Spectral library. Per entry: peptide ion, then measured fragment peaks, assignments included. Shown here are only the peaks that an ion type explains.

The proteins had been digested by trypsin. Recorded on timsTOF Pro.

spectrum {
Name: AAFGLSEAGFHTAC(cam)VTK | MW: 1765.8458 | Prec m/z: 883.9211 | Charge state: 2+
mz	Relative [%]	Ion
248.161	9	y2
347.168	47	b4
432.258	43	a5
460.252	42	b5
507.255	58	y4
547.280	31	b6
578.286	39	y5
654.301	21	y12²⁺
658.318	14	b7-H2O
676.325	36	b7
679.336	45	y6
710.845	7	y13²⁺
719.362	9	a8
729.347	25	b8-H2O
739.347	48	y14²⁺
739.854	60	y14²⁺ isotope
747.361	46	b8
804.387	14	b9
812.883	78	y15²⁺
816.395	87	y7
848.403	16	y16²⁺
874.914	40	prec-H2O²⁺
951.452	7	b10
952.459	9	b10 isotope
963.462	13	y8
1002.465	13	y9-H2O
1020.481	100	y9
1091.518	70	y10
1220.558	29	y11
1221.567	30	y11 isotope
1307.591	47	y12
1477.694	14	y14
}
Confidence: 0.99

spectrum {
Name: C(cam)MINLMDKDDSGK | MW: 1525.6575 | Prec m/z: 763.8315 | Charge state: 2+
mz	Relative [%]	Ion
264.083	29	a2
292.077	27	b2
405.159	35	b3
406.191	30	y4
519.199	58	b4
521.218	25	y5
561.750	14	y10²⁺
632.287	30	b5
649.318	15	y6
755.319	18	prec-NH3²⁺
755.827	23	prec-NH3²⁺ isotope
878.354	15	b7
895.376	100	y8
1008.469	42	y9
1105.469	35	y10-NH3
1122.503	88	y10
}
Confidence: 0.99

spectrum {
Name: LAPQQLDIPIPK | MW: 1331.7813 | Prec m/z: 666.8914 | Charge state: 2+
mz	Relative [%]	Ion
244.163	31	y2
354.172	16	internal PQQ
454.296	17	y4
521.259	12	b5-NH3
526.301	9	y9²⁺
566.311	11	y10-NH3²⁺
574.833	100	y10²⁺
582.281	26	internal PQQLD
682.403	17	y6
695.365	38	internal PQQLDI
748.391	15	b7-H2O
795.487	45	y7
906.508	26	y8-NH3
923.550	26	y8
1051.607	11	y9
}
Confidence: 0.99